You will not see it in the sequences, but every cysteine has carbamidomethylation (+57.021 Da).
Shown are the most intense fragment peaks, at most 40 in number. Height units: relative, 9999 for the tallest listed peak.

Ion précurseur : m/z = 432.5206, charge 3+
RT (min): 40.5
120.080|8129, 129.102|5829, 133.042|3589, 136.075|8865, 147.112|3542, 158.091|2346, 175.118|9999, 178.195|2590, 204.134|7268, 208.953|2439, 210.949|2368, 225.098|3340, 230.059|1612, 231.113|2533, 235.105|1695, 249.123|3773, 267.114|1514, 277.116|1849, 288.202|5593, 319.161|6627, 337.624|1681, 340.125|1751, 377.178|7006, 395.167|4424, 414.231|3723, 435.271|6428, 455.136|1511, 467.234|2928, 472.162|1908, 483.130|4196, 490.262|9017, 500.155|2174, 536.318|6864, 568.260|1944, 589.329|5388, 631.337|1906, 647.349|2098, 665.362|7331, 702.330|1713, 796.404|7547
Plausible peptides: {"CDSHMETFLR": 0.99}
Mods: only the fixed ones | Chemical formula: C53H82N16O18S2 | Theoretical neutral mass: 1294.5434 Da | Matched intensity: 48% | Backbone bonds with an ion: 8 of 9 | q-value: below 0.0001 | From protein: Proline dehydrogenase 1, mitochondrial (PRODH, O43272) | Position in protein: 208-217
Fragment ions:
Imm-F 120.080
a1 133.042
y1-NH3 158.091
y1 175.118
int. SH 225.098
int. TF-H2O 231.113
int. TF 249.123
y2 288.202
int. DSH 340.125
y3 435.271
y7++ 467.234
a4 472.162
b4 500.155
y4 536.318
y9++ 568.260
y5-H2O 647.349
y5 665.362
y6 796.404

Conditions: Organism(s): Homo sapiens. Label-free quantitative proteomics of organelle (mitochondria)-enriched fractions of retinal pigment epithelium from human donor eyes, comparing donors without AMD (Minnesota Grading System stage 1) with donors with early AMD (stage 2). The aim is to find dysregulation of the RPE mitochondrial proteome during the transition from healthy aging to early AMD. Recorded for this sample: material: retinal pigment epithelium, organelle-enriched fraction; clinical group: early AMD (Minnesota Grading System stage 2). The protein sample was treated with trypsin for digestion. The data come from Orbitrap Fusion Lumos.